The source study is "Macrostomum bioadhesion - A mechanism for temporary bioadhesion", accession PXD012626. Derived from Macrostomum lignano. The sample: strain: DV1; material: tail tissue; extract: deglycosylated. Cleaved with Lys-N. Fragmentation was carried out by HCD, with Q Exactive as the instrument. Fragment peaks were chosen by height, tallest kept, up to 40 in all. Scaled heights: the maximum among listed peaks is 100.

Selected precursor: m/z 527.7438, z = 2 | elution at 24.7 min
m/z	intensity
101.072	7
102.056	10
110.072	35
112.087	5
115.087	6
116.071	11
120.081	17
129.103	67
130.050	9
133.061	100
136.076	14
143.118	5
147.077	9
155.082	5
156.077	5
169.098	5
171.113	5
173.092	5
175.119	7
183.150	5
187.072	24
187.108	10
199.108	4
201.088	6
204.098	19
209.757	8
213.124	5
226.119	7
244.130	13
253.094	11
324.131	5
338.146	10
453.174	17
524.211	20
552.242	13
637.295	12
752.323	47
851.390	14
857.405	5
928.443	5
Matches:
- AEHDALDVAN: 99%
Calculated monoisotopic mass: 1053.4727 Da | Cleavages seen: 8 of 9 | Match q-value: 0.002 | Peptide ends: one end was not made by the enzyme | Order not shown by the fragments: A1-E2
Fragment annotation: Imm-E = 102.056 | Imm-H = 110.072 | y1 = 133.061 | int VA-CO = 143.118 | int VA = 171.113 | a2 = 173.092 | y2-NH3 = 187.072 | b2 = 201.088 | y2 = 204.098 | int HD = 253.094 | int HDA = 324.131 | b3 = 338.146 | b4 = 453.174 | b5 = 524.211 | b6 = 637.295 | b7 = 752.323 | b8 = 851.390